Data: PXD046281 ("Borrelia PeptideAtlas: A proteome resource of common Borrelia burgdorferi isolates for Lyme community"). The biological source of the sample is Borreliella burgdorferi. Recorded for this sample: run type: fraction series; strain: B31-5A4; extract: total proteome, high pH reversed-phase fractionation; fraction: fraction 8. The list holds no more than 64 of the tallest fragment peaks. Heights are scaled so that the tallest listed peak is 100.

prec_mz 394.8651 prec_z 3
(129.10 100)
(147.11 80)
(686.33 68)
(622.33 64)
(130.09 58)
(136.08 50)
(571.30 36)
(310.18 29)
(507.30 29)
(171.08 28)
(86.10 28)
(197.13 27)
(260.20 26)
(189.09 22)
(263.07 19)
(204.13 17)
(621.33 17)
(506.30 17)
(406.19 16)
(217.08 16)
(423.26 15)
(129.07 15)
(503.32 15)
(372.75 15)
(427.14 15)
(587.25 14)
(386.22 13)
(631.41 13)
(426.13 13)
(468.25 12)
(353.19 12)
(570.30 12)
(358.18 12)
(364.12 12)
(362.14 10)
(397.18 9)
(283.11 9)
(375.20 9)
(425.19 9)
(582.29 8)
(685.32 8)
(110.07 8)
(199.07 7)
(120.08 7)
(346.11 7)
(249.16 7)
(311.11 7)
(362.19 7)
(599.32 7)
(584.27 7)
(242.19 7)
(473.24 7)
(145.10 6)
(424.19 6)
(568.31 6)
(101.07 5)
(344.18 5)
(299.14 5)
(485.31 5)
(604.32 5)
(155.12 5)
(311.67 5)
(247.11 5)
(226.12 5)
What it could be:
* (pyro)-EIKDNQYYK	high, 99%
Mods: cyclisation to pyroglutamate on the N-terminus
Precursor error: +1.5 ppm
Share of listed intensity explained: 37%
Measured neutral mass: 1181.573 Da
Order not fixed by the main ion series: E1-D4
Peaks accounted for: 86.10 = imm. L/I | 101.07 = imm. Q | 129.10 = y1-H2O | 130.09 = y1-NH3 | 136.08 = imm. Y | 147.11 = y1 | 197.13 = a2 | 310.18 = y2 | 358.18 = y5++ | 468.25 = b4 | 473.24 = y3 | 582.29 = b5 | 584.27 = y4-NH3